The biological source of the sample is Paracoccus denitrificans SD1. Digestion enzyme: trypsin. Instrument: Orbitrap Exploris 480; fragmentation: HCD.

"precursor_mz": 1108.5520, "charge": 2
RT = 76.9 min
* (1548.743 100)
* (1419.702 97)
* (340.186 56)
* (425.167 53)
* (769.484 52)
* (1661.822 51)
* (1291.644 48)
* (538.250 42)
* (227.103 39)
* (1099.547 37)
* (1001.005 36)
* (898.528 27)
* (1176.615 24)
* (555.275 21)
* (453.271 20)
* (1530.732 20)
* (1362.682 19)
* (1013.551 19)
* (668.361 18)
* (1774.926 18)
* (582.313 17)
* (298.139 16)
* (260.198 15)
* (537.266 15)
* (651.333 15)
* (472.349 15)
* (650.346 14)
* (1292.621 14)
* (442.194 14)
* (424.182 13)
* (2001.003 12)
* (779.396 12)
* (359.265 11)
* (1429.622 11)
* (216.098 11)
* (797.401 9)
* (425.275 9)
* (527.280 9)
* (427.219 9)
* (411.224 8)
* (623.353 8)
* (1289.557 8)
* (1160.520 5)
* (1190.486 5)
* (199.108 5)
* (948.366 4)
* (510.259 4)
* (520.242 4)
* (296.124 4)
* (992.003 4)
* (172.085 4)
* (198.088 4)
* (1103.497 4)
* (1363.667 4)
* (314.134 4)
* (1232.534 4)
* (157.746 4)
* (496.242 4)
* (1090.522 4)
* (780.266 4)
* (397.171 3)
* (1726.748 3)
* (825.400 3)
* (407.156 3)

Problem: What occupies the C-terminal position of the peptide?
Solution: K (lysine).

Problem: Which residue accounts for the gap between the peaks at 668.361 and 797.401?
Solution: Observed difference: 129.040. Matching residue: glutamate (E). Residue mass: 129.043.

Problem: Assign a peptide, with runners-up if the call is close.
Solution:
1) QSPELIEGADYDEPAELVIK	confident

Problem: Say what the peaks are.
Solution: y2 at 260.198, y3 at 359.265, y4 at 472.349, y7 at 769.484, y8 at 898.528, y9 at 1013.551, y10 at 1176.615, y11 at 1291.644, y12 at 1362.682, y13 at 1419.702, y14 at 1548.743, y15 at 1661.822, y16 at 1774.926, y18 at 2001.003, y18(2+) at 1001.005, b2 at 216.098, b4 at 442.194, b5 at 555.275, b6 at 668.361, b7 at 797.401, y14-H2O at 1530.732, y18-H2O(2+) at 992.003, b2-H2O at 198.088, b3-NH3 at 296.124, b4-H2O at 424.182, b4-NH3 at 425.167, b5-H2O at 537.266, b5-NH3 at 538.250, b6-H2O at 650.346, b6-NH3 at 651.333, b7-H2O at 779.396, b13-H2O at 1429.622, b16-H2O at 1726.748, a5 at 527.280, precursor-H2O(2+) at 1099.547, int PE-CO at 199.108, int PE at 227.103, int EPA at 298.139, int SPE at 314.134, int PEL at 340.186, int GADY at 407.156, int PAEL at 411.224, int SPEL at 427.219, int PELI at 453.271, int PELIE at 582.313